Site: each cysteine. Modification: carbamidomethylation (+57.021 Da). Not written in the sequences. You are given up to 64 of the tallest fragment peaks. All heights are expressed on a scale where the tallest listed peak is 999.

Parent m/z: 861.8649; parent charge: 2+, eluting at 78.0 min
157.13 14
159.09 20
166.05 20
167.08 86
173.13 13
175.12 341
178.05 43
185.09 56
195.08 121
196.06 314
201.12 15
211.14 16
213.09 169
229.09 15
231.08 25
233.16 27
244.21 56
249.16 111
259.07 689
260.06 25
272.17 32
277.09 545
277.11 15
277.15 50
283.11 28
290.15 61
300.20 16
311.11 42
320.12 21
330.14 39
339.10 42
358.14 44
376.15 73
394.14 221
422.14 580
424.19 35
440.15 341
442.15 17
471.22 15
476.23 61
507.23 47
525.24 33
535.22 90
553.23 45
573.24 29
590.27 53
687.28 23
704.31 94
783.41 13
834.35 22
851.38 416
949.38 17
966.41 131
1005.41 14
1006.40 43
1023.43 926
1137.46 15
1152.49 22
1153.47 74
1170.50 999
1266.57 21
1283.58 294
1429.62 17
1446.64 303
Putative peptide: EM[Oxidation]YLFGDFNNWDR (confidence 0.99)
Theoretical neutral mass: 1721.7144 Da
Matched intensity: 83%
Backbone bonds with an ion: 11 of 12
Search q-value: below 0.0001
Peak annotations:
| m/z | ion |
|---|---|
| 159.09 | immonium W |
| 175.12 | y1+ |
| 213.09 | b2-CH4SO+ |
| 229.09 | int NN |
| 249.16 | int YL-CO |
| 259.07 | b2-H2O+ |
| 277.09 | b2+ |
| 277.15 | int YL |
| 283.11 | int M[Oxidation]Y-CO |
| 290.15 | y2+ |
| 311.11 | int M[Oxidation]Y |
| 320.12 | int FGD |
| 376.15 | b3-CH4SO+ |
| 422.14 | b3-H2O+ |
| 424.19 | int M[Oxidation]YL |
| 440.15 | b3+ |
| 476.23 | y3+ |
| 525.24 | a4+ |
| 535.22 | b4-H2O+ |
| 553.23 | b4+ |
| 573.24 | y4-NH3+ |
| 590.27 | y4+ |
| 687.28 | y5-NH3+ |
| 704.31 | y5+ |
| 834.35 | y6-NH3+ |
| 851.38 | y6+ |
| 949.38 | y7-NH3+ |
| 966.41 | y7+ |
| 1005.41 | y8-H2O+ |
| 1006.40 | y8-NH3+ |
| 1023.43 | y8+ |
| 1152.49 | y9-H2O+ |
| 1153.47 | y9-NH3+ |
| 1170.50 | y9+ |
| 1283.58 | y10+ |
| 1429.62 | y11-NH3+ |
| 1446.64 | y11+ |

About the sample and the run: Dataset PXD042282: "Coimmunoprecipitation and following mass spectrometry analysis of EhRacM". The biological source of the sample is Entamoeba histolytica HM-1:IMSS. The sample: strain: HM-1:IMSS; material: trophozoites; genotype: HA-EhRacM overexpression; treatment: DSP crosslinking; medium: BIS medium; extract: anti-HA co-immunoprecipitation eluate. The digest was prepared with trypsin. Instrument for these spectra: Orbitrap Fusion Lumos.